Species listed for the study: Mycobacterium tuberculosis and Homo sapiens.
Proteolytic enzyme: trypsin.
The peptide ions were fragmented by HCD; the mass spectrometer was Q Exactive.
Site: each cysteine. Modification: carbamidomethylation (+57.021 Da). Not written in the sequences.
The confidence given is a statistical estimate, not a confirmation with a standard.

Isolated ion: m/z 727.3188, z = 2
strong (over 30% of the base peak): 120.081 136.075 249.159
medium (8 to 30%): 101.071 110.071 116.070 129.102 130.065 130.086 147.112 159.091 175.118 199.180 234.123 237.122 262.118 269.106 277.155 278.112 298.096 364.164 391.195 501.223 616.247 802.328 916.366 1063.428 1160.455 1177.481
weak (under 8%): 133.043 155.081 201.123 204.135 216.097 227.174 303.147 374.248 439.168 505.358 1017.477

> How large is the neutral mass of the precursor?
Using (m/z − 1.00728) × 2, the mass is 1452.623 Da.

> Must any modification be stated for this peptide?
Negative.

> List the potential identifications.
LYNFNWDHCGK, probability 0.99

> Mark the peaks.
110.071,Imm-H
120.081,Imm-F
129.102,y1-H2O+
130.086,y1-NH3+
133.043,Imm-C(cam)
136.075,Imm-Y
147.112,y1+
159.091,Imm-W
204.135,y2+
234.123,NF-CO internal
249.159,a2+
262.118,NF internal
277.155,b2+
278.112,YN internal
298.096,HC internal
364.164,y3+
391.195,b3+
439.168,WDH internal
501.223,y4+
616.247,y5+
802.328,y6+
916.366,y7+
1063.428,y8+
1160.455,y9-NH3+
1177.481,y9+

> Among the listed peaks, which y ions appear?
y1, y2, y3, y4, y5, y6, y7, y8 and y9.

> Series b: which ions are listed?
b2 and b3.

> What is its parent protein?
Folate receptor beta (FOLR2, P14207, Homo sapiens), residues 75 to 85 (shared; other genes: 1).

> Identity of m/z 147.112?
The peak at m/z 147.112 belongs to y1+, i.e. the last residue (K), charge 1+.